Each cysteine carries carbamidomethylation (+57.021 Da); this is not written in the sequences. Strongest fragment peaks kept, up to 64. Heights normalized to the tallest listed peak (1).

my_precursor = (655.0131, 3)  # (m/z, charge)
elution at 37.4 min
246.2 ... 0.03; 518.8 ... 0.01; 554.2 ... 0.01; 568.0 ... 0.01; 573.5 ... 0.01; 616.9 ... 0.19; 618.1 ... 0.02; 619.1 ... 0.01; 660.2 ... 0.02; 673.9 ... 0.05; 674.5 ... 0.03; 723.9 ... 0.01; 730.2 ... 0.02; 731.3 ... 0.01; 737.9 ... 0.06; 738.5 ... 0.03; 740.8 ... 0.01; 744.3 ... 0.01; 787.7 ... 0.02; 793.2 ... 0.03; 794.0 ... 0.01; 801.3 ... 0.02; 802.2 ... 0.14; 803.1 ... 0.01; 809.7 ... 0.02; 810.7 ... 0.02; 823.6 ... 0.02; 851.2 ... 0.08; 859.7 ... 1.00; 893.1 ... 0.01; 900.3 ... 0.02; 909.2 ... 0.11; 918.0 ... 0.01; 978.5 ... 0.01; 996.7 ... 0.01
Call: DRIRQGWTYGIQQDVK [confident, 99%]
Mods: none
Formula: C86H135N27O26
Theoretical neutral mass: 1962.0072 Da
Precursor error: +5.2 ppm
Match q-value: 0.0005
From protein: Ryanodine receptor 2 (Ryr2, E9Q401)
Location: 1010-1025
Residues the ladder does not order: D1-I11
Peaks accounted for: 246.2: y2; 673.9: b11^2; 737.9: b12^2; 802.2: b13^2; 859.7: b14^2; 909.2: b15^2

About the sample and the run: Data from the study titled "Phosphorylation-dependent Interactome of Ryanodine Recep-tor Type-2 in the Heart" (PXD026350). Sampled organism(s): Mus musculus. Recorded for this sample: material: heart ventricle lysate. Proteins were subjected to digestion with trypsin. Setup: LTQ Orbitrap Discovery, CID. Expect fragment mass errors of up to 0.5 m/z.